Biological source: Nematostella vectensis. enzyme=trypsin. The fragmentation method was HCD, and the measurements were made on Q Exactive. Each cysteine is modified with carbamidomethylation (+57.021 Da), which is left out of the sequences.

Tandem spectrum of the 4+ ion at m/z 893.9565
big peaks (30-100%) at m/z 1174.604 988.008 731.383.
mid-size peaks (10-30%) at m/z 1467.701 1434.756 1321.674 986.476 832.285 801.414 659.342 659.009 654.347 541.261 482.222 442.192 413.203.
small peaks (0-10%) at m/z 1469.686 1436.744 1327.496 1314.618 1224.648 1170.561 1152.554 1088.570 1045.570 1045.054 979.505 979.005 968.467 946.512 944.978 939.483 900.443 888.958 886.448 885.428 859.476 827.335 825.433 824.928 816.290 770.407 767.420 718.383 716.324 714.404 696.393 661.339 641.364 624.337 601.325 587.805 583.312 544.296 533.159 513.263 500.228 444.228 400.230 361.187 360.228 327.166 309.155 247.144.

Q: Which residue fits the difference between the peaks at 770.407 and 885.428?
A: Gap of 115.021 observed, consistent with residue mass 115.027 for aspartate (D).

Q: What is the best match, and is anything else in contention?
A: TLAQNLEDTPSLDSIPTQDVIFPMSKPFSPAGR (prob. 0.99)

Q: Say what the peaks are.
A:
400.23  y4
731.38  y7
859.48  y8
946.51  y9
1174.60  y11
587.81  y11^2
1321.67  y12
661.34  y12^2
1434.76  y13
767.42  y14^2
824.93  y15^2
888.96  y16^2
939.48  y17^2
988.01  y18^2
659.01  y18^3
641.36  b6
770.41  b7
885.43  b8
986.48  b9
1170.56  b11
309.16  y6-NH3^2
979.01  y18-H2O^2
624.34  b6-NH3
968.47  b9-H2O
1152.55  b11-H2O
1467.70  b14-H2O
327.17  internal PTQ
360.23  internal VIF
413.20  internal PSLD
442.19  internal PTQD
444.23  internal PMSK
541.26  internal PTQDV
654.35  internal PTQDVI
659.34  y18^3 M+1
825.43  y15^2 M+1
979.51  y18-H2O^2 M+1

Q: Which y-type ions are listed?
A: y4, y7, y8, y9, y11, y12, y13, y14, y15, y16, y17 and y18.

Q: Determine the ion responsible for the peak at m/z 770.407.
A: m/z 770.407 is b7: the first 7 residues (TLAQNLE), charge 1+.

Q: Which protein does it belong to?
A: dihydroxy-acid dehydratase (NEMVEDRAFT_v1g239399, A7RMM9), residues 346 to 378.